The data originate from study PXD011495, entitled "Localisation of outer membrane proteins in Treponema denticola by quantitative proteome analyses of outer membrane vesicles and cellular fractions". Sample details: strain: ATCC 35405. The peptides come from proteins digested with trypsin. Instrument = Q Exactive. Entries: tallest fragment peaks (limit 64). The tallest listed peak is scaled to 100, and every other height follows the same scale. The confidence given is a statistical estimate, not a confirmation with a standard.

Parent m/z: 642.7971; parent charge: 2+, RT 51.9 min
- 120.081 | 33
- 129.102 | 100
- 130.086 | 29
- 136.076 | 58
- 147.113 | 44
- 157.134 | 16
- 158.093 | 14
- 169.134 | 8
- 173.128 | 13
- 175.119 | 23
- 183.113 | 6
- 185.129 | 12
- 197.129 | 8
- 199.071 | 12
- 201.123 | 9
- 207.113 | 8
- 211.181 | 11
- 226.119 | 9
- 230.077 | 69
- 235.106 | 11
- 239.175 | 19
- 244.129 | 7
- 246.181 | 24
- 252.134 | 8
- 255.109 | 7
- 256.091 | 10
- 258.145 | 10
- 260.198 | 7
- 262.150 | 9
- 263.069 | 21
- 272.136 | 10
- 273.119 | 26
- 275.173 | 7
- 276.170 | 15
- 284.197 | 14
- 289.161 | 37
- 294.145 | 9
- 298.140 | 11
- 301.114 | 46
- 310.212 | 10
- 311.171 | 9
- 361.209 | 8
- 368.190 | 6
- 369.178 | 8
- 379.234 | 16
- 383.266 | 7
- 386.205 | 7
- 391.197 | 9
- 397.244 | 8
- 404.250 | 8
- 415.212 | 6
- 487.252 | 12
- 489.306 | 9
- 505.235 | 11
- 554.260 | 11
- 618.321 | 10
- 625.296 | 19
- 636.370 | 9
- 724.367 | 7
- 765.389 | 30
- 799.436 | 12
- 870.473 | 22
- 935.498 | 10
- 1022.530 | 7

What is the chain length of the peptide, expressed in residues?
Peptide length = 11 residues.

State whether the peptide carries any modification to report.
Yes. Present: oxidation on M1.

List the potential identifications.
M[+15.9949]DSGIFITDNR
Est. probability: 99%

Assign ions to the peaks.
{"immonium F": 120.081, "y1-NH3": 158.093, "y1": 175.119, "b2-CH4SO": 199.071, "b2": 263.069, "y2-NH3": 272.136, "y2": 289.161, "y4": 505.235, "y5": 618.321, "y6": 765.389, "y8": 935.498, "y9": 1022.530}

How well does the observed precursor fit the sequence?
Error in ppm: -1.5 (calculated m/z 642.7981).

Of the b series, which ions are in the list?
b2.

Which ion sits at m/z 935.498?
It is y8 at m/z 935.498: the last 8 residues (GIFITDNR), charge 1+.